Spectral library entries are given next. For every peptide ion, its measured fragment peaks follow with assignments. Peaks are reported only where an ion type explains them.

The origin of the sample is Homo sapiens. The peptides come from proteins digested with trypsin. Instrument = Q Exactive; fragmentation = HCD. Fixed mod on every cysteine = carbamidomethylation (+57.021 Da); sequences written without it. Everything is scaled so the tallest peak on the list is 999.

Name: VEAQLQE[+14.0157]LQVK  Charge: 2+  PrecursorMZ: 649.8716
101.072	232	imm Q
102.055	148	imm E
129.103	231	y1-H2O
130.086	139	y1-NH3
147.113	199	y1
201.123	686	a2
211.108	91	b2-H2O
229.118	999	b2
246.182	146	y2
300.156	150	b3
311.135	127	internal-EAQ-H2O
329.145	116	internal-EAQ
356.228	88	y3-H2O
357.213	86	y3-NH3
374.241	112	y3
385.207	161	internal-LQE[+14.0157]
442.230	84	internal-EAQL
487.323	209	y4
491.287	103	y8-H2O(2+)
630.382	230	y5
741.415	130	y6-NH3
758.441	282	y6
871.528	339	y7
982.557	93	y8-NH3
1070.618	250	y9
Estimated probability: 90%